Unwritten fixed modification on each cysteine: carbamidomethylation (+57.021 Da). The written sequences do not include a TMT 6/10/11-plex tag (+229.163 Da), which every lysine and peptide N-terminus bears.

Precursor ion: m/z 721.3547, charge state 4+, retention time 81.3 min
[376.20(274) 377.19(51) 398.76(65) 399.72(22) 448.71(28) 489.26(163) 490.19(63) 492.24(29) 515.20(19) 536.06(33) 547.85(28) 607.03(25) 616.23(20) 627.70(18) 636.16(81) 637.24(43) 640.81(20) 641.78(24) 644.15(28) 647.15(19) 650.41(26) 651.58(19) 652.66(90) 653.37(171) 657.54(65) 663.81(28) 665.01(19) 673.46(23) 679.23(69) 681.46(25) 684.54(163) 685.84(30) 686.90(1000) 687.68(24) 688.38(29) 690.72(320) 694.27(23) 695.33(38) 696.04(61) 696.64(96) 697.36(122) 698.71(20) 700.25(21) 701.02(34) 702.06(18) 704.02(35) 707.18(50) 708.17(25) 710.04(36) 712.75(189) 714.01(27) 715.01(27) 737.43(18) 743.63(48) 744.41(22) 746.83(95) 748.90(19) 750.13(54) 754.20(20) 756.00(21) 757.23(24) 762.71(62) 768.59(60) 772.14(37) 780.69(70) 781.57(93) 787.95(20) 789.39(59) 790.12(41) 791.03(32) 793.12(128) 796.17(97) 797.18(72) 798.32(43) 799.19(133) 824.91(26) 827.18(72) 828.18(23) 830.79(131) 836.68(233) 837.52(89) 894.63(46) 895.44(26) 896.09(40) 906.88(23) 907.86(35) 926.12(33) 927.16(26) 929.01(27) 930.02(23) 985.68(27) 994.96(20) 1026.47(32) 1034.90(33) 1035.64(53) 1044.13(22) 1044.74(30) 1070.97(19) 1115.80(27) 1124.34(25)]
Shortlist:
  SYLSM[+15.9949]VGSCCTSPNPTVCFLK: 99%
Formula: C118[13C]8H202N28[15N]2O38S4; Calculated mass: 2881.3888 Da; Bond coverage: 8 of 20; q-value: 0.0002; Source protein: Vitamin D-binding protein (GC, Q3MHN5); Location: 181-201; Protein's organism: Bos taurus
Annotated peaks:
| m/z | ion |
|---|---|
| 686.90 | b10-H2O^2 |
| 376.20 | y1 |
| 489.26 | y2 |
| 799.19 | a5 |
| 796.17 | y4 |
| 696.64 | y10^2 |
| 746.83 | y11^2 |
| 652.66 | y9^2 |
| 636.16 | y3 |
| 827.18 | b5 |
| 490.19 | y2 M+1 |
| 377.19 | y1 M+1 |
| 637.24 | y3 M+1 |
| 828.18 | b5 M+1 |

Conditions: The sample analysed here came from Mus musculus. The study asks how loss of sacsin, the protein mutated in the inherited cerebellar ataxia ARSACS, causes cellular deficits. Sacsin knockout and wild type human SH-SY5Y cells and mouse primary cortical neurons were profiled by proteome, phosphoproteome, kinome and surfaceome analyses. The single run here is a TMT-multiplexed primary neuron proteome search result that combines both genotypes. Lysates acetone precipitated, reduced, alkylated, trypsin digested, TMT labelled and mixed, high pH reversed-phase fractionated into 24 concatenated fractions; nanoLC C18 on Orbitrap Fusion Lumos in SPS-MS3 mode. Proteolysis: trypsin. Precursor fragmentation: CID. Fragments were measured at unit resolution, so match them within 0.5 m/z.